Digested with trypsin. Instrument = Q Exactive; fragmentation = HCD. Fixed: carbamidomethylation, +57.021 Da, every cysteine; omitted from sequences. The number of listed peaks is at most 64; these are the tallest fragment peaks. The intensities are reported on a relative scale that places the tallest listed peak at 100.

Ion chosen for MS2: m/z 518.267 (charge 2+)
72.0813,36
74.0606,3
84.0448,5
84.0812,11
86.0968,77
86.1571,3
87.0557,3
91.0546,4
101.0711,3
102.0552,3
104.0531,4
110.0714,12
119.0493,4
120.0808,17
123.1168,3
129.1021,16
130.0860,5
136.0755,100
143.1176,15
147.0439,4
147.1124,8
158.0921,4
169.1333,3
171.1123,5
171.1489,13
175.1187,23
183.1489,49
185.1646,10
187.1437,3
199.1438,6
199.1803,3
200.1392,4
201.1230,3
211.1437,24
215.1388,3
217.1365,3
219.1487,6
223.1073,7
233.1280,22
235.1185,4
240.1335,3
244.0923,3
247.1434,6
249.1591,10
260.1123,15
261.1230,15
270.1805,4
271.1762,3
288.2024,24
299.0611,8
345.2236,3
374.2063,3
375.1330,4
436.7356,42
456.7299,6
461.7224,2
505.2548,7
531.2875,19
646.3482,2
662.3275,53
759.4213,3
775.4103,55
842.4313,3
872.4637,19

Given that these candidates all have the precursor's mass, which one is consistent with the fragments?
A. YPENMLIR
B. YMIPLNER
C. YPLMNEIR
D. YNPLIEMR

YPLMNEIR, labeled C.

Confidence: 0.99
Peak labels:
- 175.1187: y1
- 288.2024: y2
- 531.2875: y4
- 662.3275: y5
- 775.4103: y6
- 872.4637: y7
- 436.7356: y7 2+
- 261.1230: b2
- 374.2063: b3
- 158.0921: y1-NH3
- 271.1762: y2-NH3
- 233.1280: a2
- 183.1489: internal PL-CO
- 211.1437: internal PL
- 244.0923: internal NE
- 375.1330: internal MNE
- 84.0448: imm(E-H2O)
- 86.0968: imm(L/I)
- 87.0557: imm(N)
- 102.0552: imm(E)
- 104.0531: imm(M)
- 136.0755: imm(Y)